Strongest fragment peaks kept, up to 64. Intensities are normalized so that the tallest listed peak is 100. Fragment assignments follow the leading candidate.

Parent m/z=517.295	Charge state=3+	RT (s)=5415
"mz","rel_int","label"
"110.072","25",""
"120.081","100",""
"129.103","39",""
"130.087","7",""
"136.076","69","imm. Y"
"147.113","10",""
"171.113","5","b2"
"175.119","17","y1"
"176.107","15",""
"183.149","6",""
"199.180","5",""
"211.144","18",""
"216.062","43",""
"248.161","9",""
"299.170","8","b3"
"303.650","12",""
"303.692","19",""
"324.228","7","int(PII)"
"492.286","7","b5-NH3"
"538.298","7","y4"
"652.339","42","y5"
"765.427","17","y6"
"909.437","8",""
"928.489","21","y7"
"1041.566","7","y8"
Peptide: IGQPIIYINSLYR (0.99)
Intensity explained: 39%
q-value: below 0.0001
Precursor neutral mass: 1548.863 Da

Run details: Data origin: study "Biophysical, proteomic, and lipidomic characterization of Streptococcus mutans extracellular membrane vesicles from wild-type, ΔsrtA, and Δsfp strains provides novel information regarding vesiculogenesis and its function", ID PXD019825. Derived from Streptococcus mutans serotype C. Experimental condition: material: cytoplasmic membrane; medium: Terleckyj defined medium; genotype: wild type. The protease here was trypsin. Analysis was carried out on Q Exactive HF.